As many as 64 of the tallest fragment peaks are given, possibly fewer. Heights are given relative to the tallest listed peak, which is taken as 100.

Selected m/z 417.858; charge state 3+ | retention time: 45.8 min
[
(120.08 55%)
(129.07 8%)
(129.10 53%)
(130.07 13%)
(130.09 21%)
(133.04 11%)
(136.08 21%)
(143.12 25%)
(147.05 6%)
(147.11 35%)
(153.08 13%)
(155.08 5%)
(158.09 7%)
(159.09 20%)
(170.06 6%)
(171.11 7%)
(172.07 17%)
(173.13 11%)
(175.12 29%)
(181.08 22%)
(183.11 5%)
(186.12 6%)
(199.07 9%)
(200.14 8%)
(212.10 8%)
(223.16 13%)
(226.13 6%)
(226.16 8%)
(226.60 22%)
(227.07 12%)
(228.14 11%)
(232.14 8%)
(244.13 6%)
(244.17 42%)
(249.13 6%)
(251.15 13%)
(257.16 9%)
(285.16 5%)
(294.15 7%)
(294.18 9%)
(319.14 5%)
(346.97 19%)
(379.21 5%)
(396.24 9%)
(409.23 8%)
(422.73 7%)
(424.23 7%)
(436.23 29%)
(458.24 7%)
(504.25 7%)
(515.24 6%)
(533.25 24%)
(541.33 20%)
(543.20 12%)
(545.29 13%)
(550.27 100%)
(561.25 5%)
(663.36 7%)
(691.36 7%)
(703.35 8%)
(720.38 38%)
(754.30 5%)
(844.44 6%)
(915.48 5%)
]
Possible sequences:
#1 EDC[Carbamidomethyl]RPNWFK (very strong)
Modified residues: carbamidomethylation on C3 | Formula: C55H78N16O16S | Calculated mass: 1250.5502 Da | Bonds covered: 5 of 8 | Stretches of unproven order: E1-D2, P5-W7
Peak labels: 147.11 y1, 294.18 y2, 691.36 y5, 424.23 y6^2+, 504.25 y7^2+, 129.10 y1-H2O, 130.09 y1-NH3, 227.07 b2-H2O, 543.20 b4-H2O, 754.30 b6-H2O, 120.08 imm F, 133.04 imm C(cam), 159.09 imm W

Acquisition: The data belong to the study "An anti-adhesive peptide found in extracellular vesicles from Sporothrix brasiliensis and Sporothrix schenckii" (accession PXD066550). Source organism: Sporothrix sp. Cleavage enzyme: trypsin. Instrument: Orbitrap Exploris 480 (fragmentation by HCD).